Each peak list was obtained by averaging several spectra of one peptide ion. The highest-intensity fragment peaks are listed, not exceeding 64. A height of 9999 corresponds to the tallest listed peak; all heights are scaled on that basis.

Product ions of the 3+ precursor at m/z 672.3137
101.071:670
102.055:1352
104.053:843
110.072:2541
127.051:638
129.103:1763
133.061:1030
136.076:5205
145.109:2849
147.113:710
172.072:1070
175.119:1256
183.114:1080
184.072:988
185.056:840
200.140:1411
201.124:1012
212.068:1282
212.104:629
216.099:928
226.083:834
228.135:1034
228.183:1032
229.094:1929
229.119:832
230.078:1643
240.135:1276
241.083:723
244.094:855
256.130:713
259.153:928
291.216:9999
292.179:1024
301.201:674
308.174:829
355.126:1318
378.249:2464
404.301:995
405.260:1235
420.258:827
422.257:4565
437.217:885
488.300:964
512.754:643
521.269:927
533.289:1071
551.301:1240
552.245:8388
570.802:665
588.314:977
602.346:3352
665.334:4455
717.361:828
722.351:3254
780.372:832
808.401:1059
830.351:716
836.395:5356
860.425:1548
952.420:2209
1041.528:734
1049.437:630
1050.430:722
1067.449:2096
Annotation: 102.06 imm E, 104.05 imm M, 136.08 imm Y, 145.11 whole tag, 172.07 internal GN, 200.14 internal NI-CO, 201.12 internal DI-CO, 216.10 internal NE-CO, 226.08 internal NE-H2O, 228.14 internal NI, 229.12 internal DI, 230.08 internal DN, 244.09 internal NE, 291.22 y_1, 308.17 b_1, 422.26 y_2, 437.22 b_2, 533.29 y_3-H2O, 551.30 y_3, 552.25 b_3, 665.33 b_4, 722.35 b_5, 780.37 y_5, 808.40 a_6, 836.40 b_6, 1049.44 y_8-NH3, 1050.43 y_8-NH3 iso1
Plausible peptides: {"[+144.1021]-YEDIGNIDNGDNEMK[+144.1021]": "high, 99%"}
Modifications: an iTRAQ 4-plex tag on the N-terminus and an iTRAQ 4-plex tag on K15
Calculated monoisotopic mass: 2013.9193 Da
Organism: Plasmodium falciparum
Stretches of unproven order: I7-G10, D11-N12

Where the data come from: The sample was sourced from Plasmodium falciparum. Peptides were fragmented with HCD.